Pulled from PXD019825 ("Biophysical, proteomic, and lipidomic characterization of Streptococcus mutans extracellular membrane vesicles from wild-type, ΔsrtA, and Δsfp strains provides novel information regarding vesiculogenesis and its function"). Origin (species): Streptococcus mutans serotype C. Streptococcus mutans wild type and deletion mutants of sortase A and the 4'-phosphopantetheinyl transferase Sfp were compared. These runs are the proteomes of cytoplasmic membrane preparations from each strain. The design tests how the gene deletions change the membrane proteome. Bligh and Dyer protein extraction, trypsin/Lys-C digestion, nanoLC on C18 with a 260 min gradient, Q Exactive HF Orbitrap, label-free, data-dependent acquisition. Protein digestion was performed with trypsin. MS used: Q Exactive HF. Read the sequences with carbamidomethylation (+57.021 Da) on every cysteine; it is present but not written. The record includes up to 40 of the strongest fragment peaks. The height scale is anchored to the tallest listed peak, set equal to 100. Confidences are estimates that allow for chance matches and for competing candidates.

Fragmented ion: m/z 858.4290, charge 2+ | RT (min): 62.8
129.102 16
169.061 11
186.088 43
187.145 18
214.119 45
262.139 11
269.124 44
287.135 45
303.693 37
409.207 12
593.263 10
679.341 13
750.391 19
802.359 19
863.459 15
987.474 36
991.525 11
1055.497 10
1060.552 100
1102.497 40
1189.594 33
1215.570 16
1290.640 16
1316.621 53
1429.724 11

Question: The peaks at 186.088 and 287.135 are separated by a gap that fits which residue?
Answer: The gap amounts to 101.047; the matching residue is threonine (T) at residue mass 101.048.

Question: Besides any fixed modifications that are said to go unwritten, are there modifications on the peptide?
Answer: Modifications to report: none.

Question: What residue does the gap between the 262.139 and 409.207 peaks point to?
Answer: The residue mass of phenylalanine (F) is 147.068, which matches the gap of 147.068.

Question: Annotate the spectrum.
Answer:
| m/z | ion |
|---|---|
| 262.14 | y2 |
| 409.21 | y3 |
| 802.36 | y6 |
| 987.47 | y8 |
| 1102.50 | y9 |
| 1215.57 | y10 |
| 1316.62 | y11 |
| 1429.72 | y12 |
| 186.09 | b2 |
| 287.14 | b3 |
| 129.10 | y1-H2O |
| 169.06 | b2-NH3 |
| 269.12 | b3-H2O |
| 1189.59 | b11-NH3 |
| 1290.64 | b12-NH3 |

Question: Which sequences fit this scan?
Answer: GQTITIDGKEYTFDK, 99%